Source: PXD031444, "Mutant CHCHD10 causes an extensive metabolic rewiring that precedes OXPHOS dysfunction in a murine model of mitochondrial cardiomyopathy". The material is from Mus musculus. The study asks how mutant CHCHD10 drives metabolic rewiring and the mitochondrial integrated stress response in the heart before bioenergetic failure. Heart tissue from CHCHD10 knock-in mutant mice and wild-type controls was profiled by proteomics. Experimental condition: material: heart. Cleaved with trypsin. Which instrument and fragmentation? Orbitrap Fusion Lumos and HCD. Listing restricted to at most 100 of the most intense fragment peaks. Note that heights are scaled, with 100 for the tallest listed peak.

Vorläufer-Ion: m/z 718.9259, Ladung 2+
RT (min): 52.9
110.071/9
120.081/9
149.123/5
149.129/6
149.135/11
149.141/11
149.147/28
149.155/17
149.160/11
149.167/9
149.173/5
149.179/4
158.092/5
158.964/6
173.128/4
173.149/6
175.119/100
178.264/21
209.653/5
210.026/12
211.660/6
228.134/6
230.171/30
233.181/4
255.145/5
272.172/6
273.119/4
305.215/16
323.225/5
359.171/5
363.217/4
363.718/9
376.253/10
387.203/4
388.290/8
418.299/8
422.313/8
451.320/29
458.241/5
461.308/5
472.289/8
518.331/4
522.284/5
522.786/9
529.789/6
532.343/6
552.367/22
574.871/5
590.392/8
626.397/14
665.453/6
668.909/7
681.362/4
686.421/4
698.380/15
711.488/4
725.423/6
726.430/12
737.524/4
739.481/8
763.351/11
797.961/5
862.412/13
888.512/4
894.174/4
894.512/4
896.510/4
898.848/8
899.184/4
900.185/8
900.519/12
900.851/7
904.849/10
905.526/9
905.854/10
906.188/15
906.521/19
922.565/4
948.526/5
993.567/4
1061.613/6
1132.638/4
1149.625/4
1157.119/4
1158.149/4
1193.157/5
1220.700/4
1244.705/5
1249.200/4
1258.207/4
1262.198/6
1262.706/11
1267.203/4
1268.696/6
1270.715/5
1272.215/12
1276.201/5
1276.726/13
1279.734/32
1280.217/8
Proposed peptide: (tmtpro)-ALHIPESLPR
How sure: 90%
Elemental formula: C59[13C]7H110N16[15N]2O17; Theoretical neutral mass: 1435.8472 Da; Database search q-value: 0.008; Protein match: Lysosomal protective protein (Ctsa, P16675); Neutral mass: 1435.837 Da; Residues the ladder does not order: P5-E6, S7-L8
Marked peaks:
110.071  imm. H
158.092  y1-NH3
175.119  y1
255.145  y2-NH3
272.172  y2
305.215  whole tag
376.253  b1
472.289  y4
626.397  b3
681.362  y6-NH3
698.380  y6
711.488  a4
739.481  b4
948.526  y8
1061.613  y9